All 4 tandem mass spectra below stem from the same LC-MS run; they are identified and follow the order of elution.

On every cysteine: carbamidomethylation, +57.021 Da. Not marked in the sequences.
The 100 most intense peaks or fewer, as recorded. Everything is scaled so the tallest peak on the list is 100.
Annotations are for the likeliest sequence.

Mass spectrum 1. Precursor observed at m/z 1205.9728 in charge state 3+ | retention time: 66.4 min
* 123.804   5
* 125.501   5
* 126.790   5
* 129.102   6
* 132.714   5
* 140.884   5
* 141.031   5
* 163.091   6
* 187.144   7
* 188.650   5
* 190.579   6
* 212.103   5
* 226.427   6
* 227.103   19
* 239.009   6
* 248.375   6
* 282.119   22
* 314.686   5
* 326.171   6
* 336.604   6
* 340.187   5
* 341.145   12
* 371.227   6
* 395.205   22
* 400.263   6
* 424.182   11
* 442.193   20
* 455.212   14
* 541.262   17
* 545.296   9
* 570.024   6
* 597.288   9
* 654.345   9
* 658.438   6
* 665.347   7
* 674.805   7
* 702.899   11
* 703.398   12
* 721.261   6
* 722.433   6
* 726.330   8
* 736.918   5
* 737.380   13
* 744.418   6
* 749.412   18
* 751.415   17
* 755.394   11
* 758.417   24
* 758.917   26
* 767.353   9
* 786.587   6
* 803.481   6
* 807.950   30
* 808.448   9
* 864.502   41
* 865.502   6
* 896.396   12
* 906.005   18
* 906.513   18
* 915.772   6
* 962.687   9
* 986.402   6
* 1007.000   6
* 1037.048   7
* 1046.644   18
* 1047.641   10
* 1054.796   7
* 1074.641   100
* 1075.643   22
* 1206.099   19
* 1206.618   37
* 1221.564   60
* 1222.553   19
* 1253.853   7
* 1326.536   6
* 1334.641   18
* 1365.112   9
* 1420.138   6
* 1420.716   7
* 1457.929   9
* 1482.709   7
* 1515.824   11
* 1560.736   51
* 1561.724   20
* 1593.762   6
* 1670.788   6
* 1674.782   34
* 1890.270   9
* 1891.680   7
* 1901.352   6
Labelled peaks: 767.353: y7, 896.396: y8 +E, 1221.564: y11 +PVE, 1334.641: y12 +L, 1560.736: y14 +PE, 1674.782: y15 +N, 282.119: b2 +(+43.01)-TH, 395.205: b3 +L, 751.415: b6 +LSR, 864.502: b7 +L, 1074.641: b9 +PI, 1515.824: b13, 758.417: b13^2, 807.950: b14^2 +V, 129.102: y1-18, 749.412: b13-18^2, 906.005: b16-18^2, 1046.644: a9, 212.103: internal NP, 227.103: internal PE, 326.171: internal PVE, 340.187: internal IPE, 341.145: internal NPE, 442.193: internal PESQ, 455.212: internal PVEE, 541.262: internal PESQV, 597.288: internal PVEEAA, 654.345: internal PESQVI, 665.347: internal PELPVE, 758.917: b13^2 13C, 808.448: b14^2 13C, 865.502: b7 13C, 906.513: b16-18^2 13C, 1047.641: a9 13C, 1075.643: b9 13C
Match: (+43.01)-THLLSRLPIPESQVITINPELPVEEAAEDYAK
Est. probability: 90%
Chemical formula: C161H259N41O53
Intensity explained: 62%
Protein: 6-phosphogluconolactonase (PGLS, O95336)
Observed mass: 3614.897 Da
Order taken from the database: T1-H2, L4-R6, P8-I9, P10-Q13, I15-I17, P19-E20, P22-E24, A26-K32

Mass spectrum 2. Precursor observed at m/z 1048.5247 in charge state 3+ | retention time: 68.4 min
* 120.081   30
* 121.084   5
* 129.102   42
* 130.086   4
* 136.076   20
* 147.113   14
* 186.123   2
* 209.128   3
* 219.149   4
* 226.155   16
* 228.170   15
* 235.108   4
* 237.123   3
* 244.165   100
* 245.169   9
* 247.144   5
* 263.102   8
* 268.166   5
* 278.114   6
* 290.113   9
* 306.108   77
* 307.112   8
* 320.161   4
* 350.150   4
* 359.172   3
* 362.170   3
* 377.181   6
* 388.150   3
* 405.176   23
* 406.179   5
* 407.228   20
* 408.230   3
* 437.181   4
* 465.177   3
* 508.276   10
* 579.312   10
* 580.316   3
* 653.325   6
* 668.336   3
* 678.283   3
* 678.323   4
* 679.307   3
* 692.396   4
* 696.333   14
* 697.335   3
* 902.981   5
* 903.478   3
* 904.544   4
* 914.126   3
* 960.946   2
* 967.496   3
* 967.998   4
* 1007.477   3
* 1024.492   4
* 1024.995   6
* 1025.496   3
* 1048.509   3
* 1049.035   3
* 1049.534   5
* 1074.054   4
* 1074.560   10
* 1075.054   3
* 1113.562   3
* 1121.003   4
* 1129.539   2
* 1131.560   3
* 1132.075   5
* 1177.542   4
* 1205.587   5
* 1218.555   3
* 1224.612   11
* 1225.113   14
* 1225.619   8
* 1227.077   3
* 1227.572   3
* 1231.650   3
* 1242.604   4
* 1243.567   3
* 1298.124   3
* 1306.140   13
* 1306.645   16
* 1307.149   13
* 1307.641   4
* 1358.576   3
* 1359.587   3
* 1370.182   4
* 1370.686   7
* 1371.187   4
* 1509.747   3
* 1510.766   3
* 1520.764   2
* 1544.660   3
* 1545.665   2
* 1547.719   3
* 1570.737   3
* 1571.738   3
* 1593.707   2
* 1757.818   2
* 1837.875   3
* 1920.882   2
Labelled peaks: 147.113: y1 +K, 244.165: y2 +P, 407.228: y3 +Y, 508.276: y4 +T, 579.312: y5 +A, 692.396: y6 +I, 904.544: y8 +LV, 1231.650: y11 +PDD, 902.981: y16^2, 967.496: y17^2 +E, 1074.054: y19^2 +NV, 1131.560: y20^2 +D, 1224.612: y21^2 +W, 1306.140: y22^2 +Y, 1370.182: y23^2 +K, 306.108: b2 +(+43.01)-DF, 405.176: b3 +V, 696.333: b5 +KY, 129.102: y1-18, 130.086: y1-17, 226.155: y2-18, 678.323: b5-18, 679.307: b5-17, 278.114: a2, 377.181: a3, 668.336: a5, 219.149: internal FV-28, 228.170: internal VK, 247.144: internal FV, 350.150: internal YW, 362.170: internal TYP, 465.177: internal YWD, 120.081: F immonium, 136.076: Y immonium, 121.084: F immonium 13C, 245.169: y2 13C, 307.112: b2 13C, 406.179: b3 13C, 408.230: y3 13C, 580.316: y5 13C, 697.335: b5 13C, 903.478: y16^2 13C, 967.998: y17^2 13C, 1074.560: y19^2 13C, 1075.054: y19^2 13C2, 1225.113: y21^2 13C, 1225.619: y21^2 13C2, 1306.645: y22^2 13C, 1307.149: y22^2 13C2, 1307.641: y22^2 13C3, 1370.686: y23^2 13C, 1371.187: y23^2 13C2
Match: (+43.01)-DFVKYWDNVEAFQARPDDLVIATYPK
Est. probability: 99%
Chemical formula: C146H211N35O43
Intensity explained: 79%
Protein: Sulfotransferase 1E1 (SULT1E1, P49888)
Observed mass: 3142.552 Da
Order taken from the database: D1-F2, N8-V9, A11-R15, P16-D18, L19-V20

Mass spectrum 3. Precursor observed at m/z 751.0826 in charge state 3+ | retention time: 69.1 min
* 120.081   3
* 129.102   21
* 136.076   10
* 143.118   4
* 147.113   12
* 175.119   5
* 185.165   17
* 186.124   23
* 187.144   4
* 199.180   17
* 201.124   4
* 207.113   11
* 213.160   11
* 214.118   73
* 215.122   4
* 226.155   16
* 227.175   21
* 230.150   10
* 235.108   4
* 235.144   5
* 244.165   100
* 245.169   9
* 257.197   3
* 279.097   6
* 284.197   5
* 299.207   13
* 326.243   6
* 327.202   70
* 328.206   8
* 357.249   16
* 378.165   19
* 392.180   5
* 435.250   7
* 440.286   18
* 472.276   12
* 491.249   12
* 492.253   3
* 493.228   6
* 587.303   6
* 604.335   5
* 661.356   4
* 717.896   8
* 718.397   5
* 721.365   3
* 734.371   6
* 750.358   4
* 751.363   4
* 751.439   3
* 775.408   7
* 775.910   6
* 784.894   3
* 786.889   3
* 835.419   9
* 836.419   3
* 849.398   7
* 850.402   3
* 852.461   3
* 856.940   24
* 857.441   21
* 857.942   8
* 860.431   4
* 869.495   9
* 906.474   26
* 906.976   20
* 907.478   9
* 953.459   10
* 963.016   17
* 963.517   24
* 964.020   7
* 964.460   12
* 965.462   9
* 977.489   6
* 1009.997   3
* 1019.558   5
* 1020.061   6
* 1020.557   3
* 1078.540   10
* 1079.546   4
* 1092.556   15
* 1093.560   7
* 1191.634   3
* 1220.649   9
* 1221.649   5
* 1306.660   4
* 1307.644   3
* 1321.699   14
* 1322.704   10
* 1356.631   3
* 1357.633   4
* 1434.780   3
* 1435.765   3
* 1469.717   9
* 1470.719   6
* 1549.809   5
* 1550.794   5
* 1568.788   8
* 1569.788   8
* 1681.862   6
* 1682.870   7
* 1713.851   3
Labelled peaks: 147.113: y1 +K, 244.165: y2 +P, 357.249: y3 +L, 472.276: y4 +D, 587.303: y5 +D, 734.371: y6 +F, 835.419: y7 +T, 964.460: y8 +E, 1092.556: y9 +K, 1220.649: y10 +K, 1321.699: y11 +T, 661.356: y11^2, 1434.780: y12 +I, 717.896: y12^2, 1549.809: y13 +D, 775.408: y13^2, 856.940: y14^2 +Y, 906.474: y15^2 +V, 963.016: y16^2 +L, 1019.558: y17^2 +I, 214.118: b2 +(+43.01)-GI, 327.202: b3 +I, 440.286: b4 +L, 129.102: y1-18, 226.155: y2-18, 186.124: a2, 299.207: a3, 185.165: internal LV-28, 199.180: internal II-28, 213.160: internal LV, 227.175: internal II, 230.150: internal TK, 257.197: internal KK, 279.097: internal YD, 326.243: internal ILV, 378.165: internal VYD, 392.180: internal YDI, 491.249: internal LVYD, 493.228: internal YDIT, 120.081: F immonium, 136.076: Y immonium, 215.122: b2 13C, 245.169: y2 13C, 328.206: b3 13C, 492.253: internal LVYD 13C, 718.397: y12^2 13C, 775.910: y13^2 13C, 836.419: y7 13C, 857.441: y14^2 13C, 857.942: y14^2 13C2, 906.976: y15^2 13C, 907.478: y15^2 13C2, 963.517: y16^2 13C, 964.020: y16^2 13C2, 965.462: y8 13C, 1020.061: y17^2 13C, 1020.557: y17^2 13C2, 1093.560: y9 13C, 1221.649: y10 13C, 1322.704: y11 13C
Match: (+43.01)-GIILVYDITKKETFDDLPK
Est. probability: 99%
Chemical formula: C104H167N23O32
Intensity explained: 81%
Protein: Ras-related protein Rab-12 (RAB12, Q6IQ22)
Observed mass: 2250.226 Da
Order taken from the database: G1-I2

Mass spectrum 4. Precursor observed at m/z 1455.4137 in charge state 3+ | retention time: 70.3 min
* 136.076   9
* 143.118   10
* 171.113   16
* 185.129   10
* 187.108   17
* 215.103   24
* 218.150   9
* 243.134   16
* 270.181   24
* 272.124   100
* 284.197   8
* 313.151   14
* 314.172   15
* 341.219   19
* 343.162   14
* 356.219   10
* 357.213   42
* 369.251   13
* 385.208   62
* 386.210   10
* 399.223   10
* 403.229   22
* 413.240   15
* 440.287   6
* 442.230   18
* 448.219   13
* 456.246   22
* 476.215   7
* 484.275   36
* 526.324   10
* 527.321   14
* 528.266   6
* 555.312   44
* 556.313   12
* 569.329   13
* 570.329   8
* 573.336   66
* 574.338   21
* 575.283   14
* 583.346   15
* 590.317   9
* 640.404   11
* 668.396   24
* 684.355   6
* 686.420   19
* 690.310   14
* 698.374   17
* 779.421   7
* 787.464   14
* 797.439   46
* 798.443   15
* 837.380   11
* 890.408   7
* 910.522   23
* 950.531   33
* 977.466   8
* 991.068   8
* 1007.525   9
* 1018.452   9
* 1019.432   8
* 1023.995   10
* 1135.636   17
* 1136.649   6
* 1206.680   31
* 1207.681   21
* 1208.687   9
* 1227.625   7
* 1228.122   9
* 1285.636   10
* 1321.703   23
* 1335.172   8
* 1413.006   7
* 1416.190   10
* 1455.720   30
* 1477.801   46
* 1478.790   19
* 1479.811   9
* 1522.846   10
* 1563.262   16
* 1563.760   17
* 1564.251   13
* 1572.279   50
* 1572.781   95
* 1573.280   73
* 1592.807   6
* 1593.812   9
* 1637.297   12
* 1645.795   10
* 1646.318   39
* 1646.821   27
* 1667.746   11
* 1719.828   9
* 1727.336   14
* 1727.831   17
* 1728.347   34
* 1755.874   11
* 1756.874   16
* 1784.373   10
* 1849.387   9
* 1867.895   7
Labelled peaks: 218.150: y2 +AK, 403.229: y4 +GQ, 573.336: y6 +GL, 686.420: y7 +I, 787.464: y8 +T, 950.531: y9 +Y, 1135.636: y11 +GK, 1206.680: y12 +A, 1321.703: y13 +D, 1477.801: y15 +GV, 1592.807: y16 +D, 1755.874: y17 +Y, 1227.625: y23^2, 1416.190: y26^2 +YVD, 1572.279: y29^2 +PSQ, 1645.795: y30^2 +F, 1727.336: y31^2 +Y, 215.103: b2 +DV, 272.124: b3 +G, 385.208: b4 +I, 484.275: b5 +V, 555.312: b6 +A, 668.396: b7 +L, 797.439: b8 +E, 910.522: b9 +I, 1563.262: y29-18^2, 1637.297: y30-17^2, 779.421: b8-18, 187.108: a2, 357.213: a4, 527.321: a6, 640.404: a7, 143.118: internal GI-28, 171.113: internal GI, 185.129: internal AL, 243.134: internal LE, 270.181: internal VGI, 284.197: internal IVA, 313.151: internal PSQ, 314.172: internal ALE, 341.219: internal GIVA, 343.162: internal VDQ, 356.219: internal LEI, 369.251: internal VGIV, 413.240: internal VALE, 442.230: internal QAEL, 476.215: internal PSQY, 575.283: internal PSQYV, 690.310: internal PSQYVD, 136.076: Y immonium, 386.210: b4 13C, 556.313: b6 13C, 574.338: y6 13C, 798.443: b8 13C, 1136.649: y11 13C, 1207.681: y12 13C, 1208.687: y12 13C2, 1228.122: y23^2 13C, 1563.760: y29-18^2 13C, 1564.251: y29-18^2 13C2, 1572.781: y29^2 13C, 1573.280: y29^2 13C2, 1593.812: y16 13C, 1727.831: y31^2 13C, 1728.347: y31^2 13C2, 1756.874: y17 13C
Match: DVGIVALEIYFPSQYVDQAELEKYDGVDAGKYTIGLGQAK selected as M+1
Est. probability: 90%
Chemical formula: C199H304N46O64
Intensity explained: 78%
Protein: Hydroxymethylglutaryl-CoA synthase, cytoplasmic (HMGCS1, Q01581)
Observed mass: 4363.219 Da (M+1 peak)
Order taken from the database: D1-V2, P12-Q14, Y15-D17, Q18-K23, G26-V27, G30-K31, G35-L36, G37-Q38, A39-K40

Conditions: Organism: Homo sapiens. The sample: clinical group: histologically normal; time: fetal; material: testis; extract: basic reversed-phase peptide fractionation; method: basic reversed-phase fractionation, LTQ Orbitrap Elite; fraction: 22. The digesting enzyme was trypsin. Fragmentation type: HCD.